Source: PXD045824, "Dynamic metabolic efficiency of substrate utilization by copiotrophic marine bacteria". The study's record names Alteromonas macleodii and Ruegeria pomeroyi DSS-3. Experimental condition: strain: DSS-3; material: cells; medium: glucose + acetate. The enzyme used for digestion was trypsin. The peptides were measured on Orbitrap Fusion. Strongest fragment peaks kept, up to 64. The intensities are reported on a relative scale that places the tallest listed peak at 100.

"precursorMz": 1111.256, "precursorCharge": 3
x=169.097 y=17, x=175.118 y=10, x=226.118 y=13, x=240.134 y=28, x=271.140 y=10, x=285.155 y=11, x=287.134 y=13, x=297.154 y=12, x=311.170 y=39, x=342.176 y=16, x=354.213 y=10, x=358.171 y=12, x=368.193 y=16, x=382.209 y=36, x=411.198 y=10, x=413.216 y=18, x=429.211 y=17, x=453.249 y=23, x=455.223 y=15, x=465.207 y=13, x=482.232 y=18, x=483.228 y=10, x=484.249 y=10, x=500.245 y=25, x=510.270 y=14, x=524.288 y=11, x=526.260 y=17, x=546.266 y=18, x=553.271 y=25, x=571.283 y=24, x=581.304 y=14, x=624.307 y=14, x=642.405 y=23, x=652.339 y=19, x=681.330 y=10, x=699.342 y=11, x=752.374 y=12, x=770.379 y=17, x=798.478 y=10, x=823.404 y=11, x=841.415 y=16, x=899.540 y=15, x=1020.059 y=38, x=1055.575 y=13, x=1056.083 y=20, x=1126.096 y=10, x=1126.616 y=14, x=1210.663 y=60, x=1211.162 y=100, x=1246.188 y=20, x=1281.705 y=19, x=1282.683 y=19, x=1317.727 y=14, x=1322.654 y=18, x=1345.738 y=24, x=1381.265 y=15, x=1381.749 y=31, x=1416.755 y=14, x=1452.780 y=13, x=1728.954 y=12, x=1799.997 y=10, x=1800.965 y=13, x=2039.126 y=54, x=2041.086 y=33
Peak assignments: 169.097 internal AP | 226.118 b3-H2O+ | 240.134 internal AAP | 271.140 internal QAA | 285.155 internal AAAA | 287.134 internal TGQ | 297.154 internal GPAA | 311.170 internal AAAP | 342.176 internal QAAA | 358.171 internal ATGQ | 368.193 internal PAAAG | 382.209 internal PAAAA | 411.198 b5-H2O+ | 429.211 b5+ | 455.223 internal PAAAGS | 482.232 b6-H2O+ | 483.228 b6-NH3+ | 500.245 b6+ | 553.271 b7-H2O+ | 571.283 b7+ | 624.307 b8-H2O+ | 642.405 y7+ | 681.330 b9-H2O+ | 699.342 b9+ | 752.374 b10-H2O+ | 770.379 b10+ | 798.478 y9+ | 823.404 b11-H2O+ | 841.415 b11+ | 899.540 y10+ | 1020.059 y22++ | 1055.575 y23++ | 1056.083 y23++ iso1 | 1126.616 y25++ | 1210.663 y27++ | 1211.162 y27++ iso1 | 1246.188 y28++ | 1281.705 y29++ | 1345.738 y31++ | 1381.265 y32++ | 1416.755 y33++ | 1728.954 y18+ | 1799.997 y19+ | 2039.126 y22+
Call: AATGQAAAGAAAPAAAAPAAAGSDDLTKITGVGPAAAKK [high, 90%]
Calculated monoisotopic mass: 3330.7532 Da
From protein: Large ribosomal subunit protein bL21 (rplU, Q5LRY0)
Organism: Ruegeria pomeroyi
Neutral mass: 3330.746 Da
Stretches of unproven order: A1-Q5, P13-A14, P18-A20, G22-I29, G31-V32, G33-K39